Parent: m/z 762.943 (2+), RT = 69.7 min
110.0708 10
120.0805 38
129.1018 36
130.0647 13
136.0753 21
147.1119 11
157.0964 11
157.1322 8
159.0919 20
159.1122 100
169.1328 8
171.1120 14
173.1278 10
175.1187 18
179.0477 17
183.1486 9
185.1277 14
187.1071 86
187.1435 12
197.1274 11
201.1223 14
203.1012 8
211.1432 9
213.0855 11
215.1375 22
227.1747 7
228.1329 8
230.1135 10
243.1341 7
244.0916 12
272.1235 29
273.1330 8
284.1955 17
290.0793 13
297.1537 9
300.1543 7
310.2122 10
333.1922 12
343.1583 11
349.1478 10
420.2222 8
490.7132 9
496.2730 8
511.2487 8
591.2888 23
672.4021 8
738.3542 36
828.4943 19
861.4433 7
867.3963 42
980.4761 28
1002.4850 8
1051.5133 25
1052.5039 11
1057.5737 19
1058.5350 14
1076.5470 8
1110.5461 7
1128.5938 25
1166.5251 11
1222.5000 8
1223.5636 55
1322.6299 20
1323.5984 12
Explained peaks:
175.1187  y1 +R
672.4021  y6
828.4943  y8 +GV
1057.5737  y10 +ND
1128.5938  y11 +A
171.1120  b2 +LG
284.1955  b3 +I
Assignment: LGILANDGVLLAAER
How sure: 85%
Mods: none | Chemical formula: C67H117N19O21 | Intensity explained: 11% | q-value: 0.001 | Source protein: Proteasome subunit alpha type-4 (PSMA4, P25789) | Location: 35-49 | Organism: Homo sapiens | Precursor neutral mass: 1523.871 Da | Cleavage: one end was not made by the enzyme | Order not shown by the fragments: L1-G2, N6-D7, G8-V9, L10-E14

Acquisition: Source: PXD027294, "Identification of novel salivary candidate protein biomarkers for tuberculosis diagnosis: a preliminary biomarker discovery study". This sample is of Homo sapiens origin. Proteins were digested with trypsin. Note that the data were acquired on Q Exactive with HCD fragmentation.